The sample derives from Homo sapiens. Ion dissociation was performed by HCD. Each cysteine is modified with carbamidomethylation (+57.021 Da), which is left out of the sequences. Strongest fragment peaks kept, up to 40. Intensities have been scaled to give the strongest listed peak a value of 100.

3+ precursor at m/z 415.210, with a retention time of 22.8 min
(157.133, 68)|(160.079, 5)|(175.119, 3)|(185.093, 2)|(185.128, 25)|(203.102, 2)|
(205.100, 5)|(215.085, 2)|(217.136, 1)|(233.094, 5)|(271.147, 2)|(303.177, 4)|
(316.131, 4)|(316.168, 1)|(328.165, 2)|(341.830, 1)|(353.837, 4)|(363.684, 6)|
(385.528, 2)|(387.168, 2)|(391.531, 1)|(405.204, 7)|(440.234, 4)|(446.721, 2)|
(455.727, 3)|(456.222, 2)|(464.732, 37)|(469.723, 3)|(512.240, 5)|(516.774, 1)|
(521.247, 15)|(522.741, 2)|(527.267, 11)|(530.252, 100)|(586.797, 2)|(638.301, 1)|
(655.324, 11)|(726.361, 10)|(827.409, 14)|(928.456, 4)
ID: AIMTTAQSHQR
Certainty: 99%
Elemental formula: C50H86N18O17S
Calculated mass: 1242.6139 Da
Share of listed intensity explained: 92%
Protein match: ATP-dependent 6-phosphofructokinase, platelet type (PFKP, Q01813)
Organism: Homo sapiens
Measured neutral mass: 1242.608 Da
Interpreted peaks: y9 2+ = 530.252, a2 = 157.133, y8 2+ = 464.732, b2 = 185.128, y9-H2O 2+ = 521.247, y7 = 827.409, y4 = 527.267, y5 = 655.324, y6 = 726.361, y7-H2O 2+ = 405.204, y6 2+ = 363.684, internal-MT = 233.094, internal-MT-CO = 205.100, y9 3+ = 353.837, y2 = 303.177, y8 = 928.456, y3 = 440.234, y8-H2O 2+ = 455.727, y1 = 175.119, y8-NH3 2+ = 456.222, y10 2+ = 586.797, internal-TT-H2O = 185.093, y5 2+ = 328.165, internal-MT-H2O = 215.085, internal-TT = 203.102, y10 3+ = 391.531, y5-NH3 = 638.301, b3 = 316.168